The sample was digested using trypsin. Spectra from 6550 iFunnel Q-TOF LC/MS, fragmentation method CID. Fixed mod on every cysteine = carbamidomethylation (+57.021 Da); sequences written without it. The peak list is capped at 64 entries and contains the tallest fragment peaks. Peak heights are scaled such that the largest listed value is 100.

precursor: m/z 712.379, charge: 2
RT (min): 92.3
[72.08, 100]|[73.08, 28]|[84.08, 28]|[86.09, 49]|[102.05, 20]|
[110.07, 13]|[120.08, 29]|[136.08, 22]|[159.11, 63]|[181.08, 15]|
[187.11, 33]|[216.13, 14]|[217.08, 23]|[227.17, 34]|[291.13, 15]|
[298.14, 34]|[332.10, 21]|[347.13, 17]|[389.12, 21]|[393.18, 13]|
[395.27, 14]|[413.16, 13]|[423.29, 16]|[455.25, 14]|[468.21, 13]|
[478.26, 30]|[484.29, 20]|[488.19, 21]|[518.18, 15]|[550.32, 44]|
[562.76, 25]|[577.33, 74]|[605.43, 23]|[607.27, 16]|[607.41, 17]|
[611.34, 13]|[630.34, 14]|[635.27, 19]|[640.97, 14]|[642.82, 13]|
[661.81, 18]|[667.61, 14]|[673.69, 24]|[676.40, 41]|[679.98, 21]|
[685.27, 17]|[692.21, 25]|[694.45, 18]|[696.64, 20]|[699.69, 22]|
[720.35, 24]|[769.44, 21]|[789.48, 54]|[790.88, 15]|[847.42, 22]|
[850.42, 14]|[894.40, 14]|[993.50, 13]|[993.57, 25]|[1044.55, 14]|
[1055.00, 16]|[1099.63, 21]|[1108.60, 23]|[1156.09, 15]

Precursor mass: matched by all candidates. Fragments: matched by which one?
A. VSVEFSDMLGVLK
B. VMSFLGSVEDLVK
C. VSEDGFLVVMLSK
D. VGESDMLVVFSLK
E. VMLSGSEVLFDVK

Option C, VSEDGFLVVMLSK. b and y ion matches: 1 for A, 0 for B, 10 for C, 1 for D and 0 for E.

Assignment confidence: 0.99
Peak identities: 72.08 imm(V), 86.09 imm(L/I), 102.05 imm(E), 120.08 imm(F), 159.11 a(2), 187.11 b(2), 216.13 y(2)-18, 298.14 b(3)-18, 332.10 int(SED), 413.16 b(4)-18, 478.26 y(4), 488.19 b(5), 577.33 y(5), 607.27 a(6), 635.27 b(6), 676.40 y(6), 789.48 y(7), 847.42 b(8), 993.57 y(9), 1108.60 y(10)